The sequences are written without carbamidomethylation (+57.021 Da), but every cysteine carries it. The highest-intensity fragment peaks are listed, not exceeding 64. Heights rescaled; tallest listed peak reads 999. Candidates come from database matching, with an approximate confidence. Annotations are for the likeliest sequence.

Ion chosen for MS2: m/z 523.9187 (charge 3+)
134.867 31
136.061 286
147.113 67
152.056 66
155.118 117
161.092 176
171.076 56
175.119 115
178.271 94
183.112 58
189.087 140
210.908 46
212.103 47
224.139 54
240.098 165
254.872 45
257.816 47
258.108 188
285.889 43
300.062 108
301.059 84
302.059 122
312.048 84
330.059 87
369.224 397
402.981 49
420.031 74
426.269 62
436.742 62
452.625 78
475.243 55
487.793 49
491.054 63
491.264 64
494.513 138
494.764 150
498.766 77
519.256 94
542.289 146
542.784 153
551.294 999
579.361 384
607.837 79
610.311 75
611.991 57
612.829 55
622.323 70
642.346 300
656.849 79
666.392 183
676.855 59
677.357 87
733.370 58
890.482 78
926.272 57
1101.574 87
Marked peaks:
y1 +R	175.119
y3 +PP	369.224
y5 +PI	579.361
y6 +S	666.392
y8 +SH	890.482
y10 +PN	1101.574
y10^2	551.294
y11^2 +I	607.837
b2 +TS	189.087
y8-H2O^2	436.742
y10-H2O^2	542.289
y10-NH3^2	542.784
y12-H3PO4^2	642.346
b2-H2O	171.076
b3-H3PO4	258.108
a2	161.092
prec-H3PO4^3	491.264
int PN	212.103
Peptide call: TSS(ph)IPNSHSPIPPR
Assignment confidence: 0.90
Formula: C64H105N20O24P
Error: -0.4 ppm
Precursor neutral mass: 1568.734 Da
Order not fixed by the main ion series: T1-S2, P5-N6, S7-H8, P10-I11

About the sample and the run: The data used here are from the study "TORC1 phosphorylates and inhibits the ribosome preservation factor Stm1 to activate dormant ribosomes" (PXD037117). The study's record names Saccharomyces cerevisiae and Homo sapiens. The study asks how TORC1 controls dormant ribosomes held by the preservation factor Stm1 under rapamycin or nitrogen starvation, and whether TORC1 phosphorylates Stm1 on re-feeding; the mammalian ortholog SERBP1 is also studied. The sample: extract: phosphopeptides (Fe(III)-IMAC enrichment). MS used: Orbitrap Fusion Lumos.